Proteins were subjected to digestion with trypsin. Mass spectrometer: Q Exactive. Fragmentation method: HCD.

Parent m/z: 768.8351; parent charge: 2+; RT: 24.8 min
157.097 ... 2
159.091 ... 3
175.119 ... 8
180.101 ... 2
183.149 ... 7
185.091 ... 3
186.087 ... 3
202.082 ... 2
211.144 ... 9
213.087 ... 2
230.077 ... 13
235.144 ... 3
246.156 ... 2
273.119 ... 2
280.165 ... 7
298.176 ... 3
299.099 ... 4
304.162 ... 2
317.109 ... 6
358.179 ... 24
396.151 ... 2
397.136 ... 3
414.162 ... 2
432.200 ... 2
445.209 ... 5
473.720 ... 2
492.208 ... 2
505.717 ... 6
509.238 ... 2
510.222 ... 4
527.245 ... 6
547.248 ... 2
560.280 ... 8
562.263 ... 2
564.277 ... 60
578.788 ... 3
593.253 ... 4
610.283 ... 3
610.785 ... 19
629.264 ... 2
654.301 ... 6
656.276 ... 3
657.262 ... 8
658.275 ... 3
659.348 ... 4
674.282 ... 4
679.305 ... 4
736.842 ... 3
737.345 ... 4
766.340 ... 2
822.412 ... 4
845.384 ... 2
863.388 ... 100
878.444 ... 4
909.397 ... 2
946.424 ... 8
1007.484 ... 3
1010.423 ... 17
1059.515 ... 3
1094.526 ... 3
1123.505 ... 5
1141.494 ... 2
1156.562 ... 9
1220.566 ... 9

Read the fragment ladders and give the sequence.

Precursor neutral mass is 1535.656 Da (m/z 768.8351, charge state 2+).

The y series is read from the C-terminus and starts from water plus a proton (19.018):
y1 175.119: +156.101 = R
y2 304.162: +129.043 = E
y4 564.277: +260.115 = a gap that may be L/I + M(+15.99), or P + Y (this step gives no order)
y5 679.305: +115.028 = D
y6 766.340: +87.035 = S
y7 863.388: +97.048 = P
y8 1010.423: +147.035 = M(+15.99)
y9 1123.505: +113.082 = L/I
y10 1220.566: +97.061 = P
What is left from the last y ion to MH+: 316.10 = a gap that this step does not resolve

From a start of one proton (1.007), the b ions read from the N-terminal end:
b2 230.077: +229.070 = a gap that may be D + N (this step gives no order)
b3 317.109: +87.032 = S
b4 414.162: +97.053 = P
b5 527.245: +113.083 = L/I
b6 674.282: +147.037 = M(+15.99)

Result: [229.070]SPLM[+15.9949]PSD[260.115]ER, incomplete where a mass is shown. I and L are not distinguished.

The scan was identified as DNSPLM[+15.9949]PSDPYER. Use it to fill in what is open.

Gap 229.070 -> DN (229.070)
Gap 260.115 -> PY (260.116)
Total: 1535.656 Da calculated, 1535.656 Da from the precursor.

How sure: 0.99
Interpreted peaks:
- y7, 863.388
- y4, 564.277
- internal-PLM[+15.9949], 358.179
- y10^2, 610.785
- y8, 1010.423
- b2, 230.077
- y10-64, 1156.562
- internal-PL, 211.144
- y10, 1220.566
- y8-64, 946.424
- y1, 175.119
- b6-17, 657.262
- internal-PL-28, 183.149
- internal-SPL-18, 280.165
- b3, 317.109
- b5, 527.245
- y8^2, 505.717
- y11^2, 654.301
- y9, 1123.505
- internal-SPLM[+15.9949], 445.209
- b3-18, 299.099
- b6, 674.282
- b5-17, 510.222
- y5, 679.305
- internal-SP, 185.091
- internal-SPL, 298.176
- b6-18, 656.276
- y9-64, 1059.515
- b4-17, 397.136
- b6-64, 610.283
- y10-64^2, 578.788
- y9^2, 562.263
- b5-18, 509.238
- y7^2, 432.200
- b4-18, 396.151
- a2, 202.082
- y2, 304.162
- internal-DP, 213.087
- y8-64^2, 473.720
- b4, 414.162
- b9-64, 909.397
- y4-17, 547.248
- y7-18, 845.384
- y6, 766.340
- internal-SP-28, 157.097